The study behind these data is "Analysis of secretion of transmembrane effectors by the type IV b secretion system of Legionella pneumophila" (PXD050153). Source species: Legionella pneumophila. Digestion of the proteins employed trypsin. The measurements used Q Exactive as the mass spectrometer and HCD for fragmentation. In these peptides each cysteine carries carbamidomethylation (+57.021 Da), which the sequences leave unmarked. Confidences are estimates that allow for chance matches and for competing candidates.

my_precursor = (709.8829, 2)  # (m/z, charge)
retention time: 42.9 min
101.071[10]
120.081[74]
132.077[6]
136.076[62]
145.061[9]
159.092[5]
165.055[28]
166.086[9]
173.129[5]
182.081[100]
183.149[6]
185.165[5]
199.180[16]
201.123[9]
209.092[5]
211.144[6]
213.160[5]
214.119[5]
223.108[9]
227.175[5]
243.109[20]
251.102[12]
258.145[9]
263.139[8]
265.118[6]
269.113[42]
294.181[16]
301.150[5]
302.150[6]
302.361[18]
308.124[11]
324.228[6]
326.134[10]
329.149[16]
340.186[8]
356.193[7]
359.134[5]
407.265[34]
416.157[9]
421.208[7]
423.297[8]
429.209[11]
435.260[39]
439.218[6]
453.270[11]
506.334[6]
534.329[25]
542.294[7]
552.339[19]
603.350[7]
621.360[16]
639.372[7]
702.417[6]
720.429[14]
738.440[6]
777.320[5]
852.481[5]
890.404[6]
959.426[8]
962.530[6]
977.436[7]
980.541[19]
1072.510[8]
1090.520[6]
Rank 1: EPIIVSVNQLGSY
How sure: 99%
Calculated monoisotopic mass: 1417.7453 Da | Precursor mass error: +4.2 ppm | Bonds covered: 10 of 12 | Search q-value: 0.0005 | Organism: Legionella pneumophila | Residues the ladder does not order: E1-I3
What each peak is: 182.081 y1, 269.113 y2, 326.134 y3, 439.218 y4, 340.186 b3, 453.270 b4, 552.339 b5, 639.372 b6, 738.440 b7, 852.481 b8, 980.541 b9, 251.102 y2-H2O, 308.124 y3-H2O, 421.208 y4-H2O, 209.092 b2-H2O, 435.260 b4-H2O, 534.329 b5-H2O, 621.360 b6-H2O, 720.429 b7-H2O, 962.530 b9-H2O, 145.061 int GS, 183.149 int PI-CO, 185.165 int IV-CO, 199.180 int II-CO, 211.144 int PI, 213.160 int IV, 214.119 int VN, 227.175 int II, 243.109 int NQ, 258.145 int LGS, 301.150 int SVN, 324.228 int PII, 356.193 int NQL, 423.297 int PIIV, 429.209 int SVNQ, 101.071 immonium Q, 136.076 immonium Y